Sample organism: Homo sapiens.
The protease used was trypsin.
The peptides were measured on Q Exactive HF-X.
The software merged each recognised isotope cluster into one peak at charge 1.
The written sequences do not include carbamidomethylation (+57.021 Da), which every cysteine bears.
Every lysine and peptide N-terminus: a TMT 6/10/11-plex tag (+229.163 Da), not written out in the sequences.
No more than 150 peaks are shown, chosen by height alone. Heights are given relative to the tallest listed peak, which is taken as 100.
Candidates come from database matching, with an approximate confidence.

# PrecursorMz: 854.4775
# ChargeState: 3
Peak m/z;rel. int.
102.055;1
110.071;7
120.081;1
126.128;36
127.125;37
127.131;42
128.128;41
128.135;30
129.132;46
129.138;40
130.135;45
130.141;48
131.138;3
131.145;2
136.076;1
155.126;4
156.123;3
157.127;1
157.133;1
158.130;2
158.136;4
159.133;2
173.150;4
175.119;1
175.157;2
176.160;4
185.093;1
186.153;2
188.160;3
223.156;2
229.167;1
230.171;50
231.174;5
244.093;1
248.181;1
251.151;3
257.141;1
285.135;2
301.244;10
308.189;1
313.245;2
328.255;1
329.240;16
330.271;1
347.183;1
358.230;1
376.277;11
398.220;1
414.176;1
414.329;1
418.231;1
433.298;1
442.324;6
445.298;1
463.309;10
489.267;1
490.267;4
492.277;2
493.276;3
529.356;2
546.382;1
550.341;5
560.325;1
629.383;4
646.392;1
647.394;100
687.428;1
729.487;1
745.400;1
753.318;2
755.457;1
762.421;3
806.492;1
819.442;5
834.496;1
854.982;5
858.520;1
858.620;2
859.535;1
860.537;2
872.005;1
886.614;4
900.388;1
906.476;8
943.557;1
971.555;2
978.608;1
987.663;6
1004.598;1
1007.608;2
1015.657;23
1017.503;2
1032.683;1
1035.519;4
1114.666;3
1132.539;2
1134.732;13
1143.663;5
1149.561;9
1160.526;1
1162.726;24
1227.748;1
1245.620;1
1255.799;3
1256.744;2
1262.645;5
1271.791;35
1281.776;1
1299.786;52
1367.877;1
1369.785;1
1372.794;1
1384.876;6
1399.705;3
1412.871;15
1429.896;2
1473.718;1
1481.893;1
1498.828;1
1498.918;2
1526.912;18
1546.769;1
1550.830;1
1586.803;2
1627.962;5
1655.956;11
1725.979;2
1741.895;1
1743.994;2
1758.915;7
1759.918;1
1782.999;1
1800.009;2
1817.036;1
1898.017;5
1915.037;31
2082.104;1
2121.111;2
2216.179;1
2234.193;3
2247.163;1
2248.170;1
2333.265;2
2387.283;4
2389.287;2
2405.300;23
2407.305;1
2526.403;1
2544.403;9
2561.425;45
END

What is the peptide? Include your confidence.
{"VLSKEFHLNESGDPSSK": "near certain, 99%"}

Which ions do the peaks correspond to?
647.394,y4
1299.786,b7
230.171,tag ion
130.141,tag reporter
129.132,tag reporter
2561.425,precursor
130.135,tag reporter
127.131,tag reporter
128.128,tag reporter
129.138,tag reporter
127.125,tag reporter
126.128,tag reporter
1271.791,a7
1915.037,b13
128.135,tag reporter
1162.726,b6
1015.657,b5
1526.912,b9
329.240,b1
1412.871,b8
1134.732,a6
1655.956,b10
376.277,y1
301.244,a1
463.309,y2
1149.561,y9
906.476,y7
110.071,imm(H)
442.324,b2
987.663,a5
1384.876,a8
1627.962,a10
1262.645,y10
819.442,y6
231.174,tag ion isotope
550.341,y3
1898.017,b13-17
886.614,b4
1035.519,y8
629.383,y4-18
131.138,tag reporter
1399.705,y11
251.151,internal HL
762.421,y5
131.145,tag reporter
529.356,b3
1498.918,a9
1800.009,b12
285.135,internal FH
858.620,a4
223.156,y2-18^2+
1017.503,y8-18
1132.539,y9-17
244.093,internal NE
1281.776,b7-18
414.329,a2
1546.769,y12
2082.104,b15-17
398.220,internal FHL
687.428,internal LSKE
445.298,y2-18
745.400,y5-17
2216.179,y16-17
257.141,internal FH-28
102.055,imm(E)
1245.620,y10-17
872.005,b11^2+
120.081,imm(F)
414.176,internal EFH
185.093,internal PS

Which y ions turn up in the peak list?
y1, y2, y3, y4, y5, y6, y7, y8, y9, y10, y11 and y12.

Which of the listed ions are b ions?
b1, b2, b3, b4, b5, b6, b7, b8, b9, b10, b11, b12 and b13.

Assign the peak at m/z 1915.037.
That's b13 at m/z 1915.037, in other words the first 13 residues (VLSKEFHLNESGD), charge 1+.

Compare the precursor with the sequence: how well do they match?
We calculate m/z 854.4775, so the error is 0.0 ppm.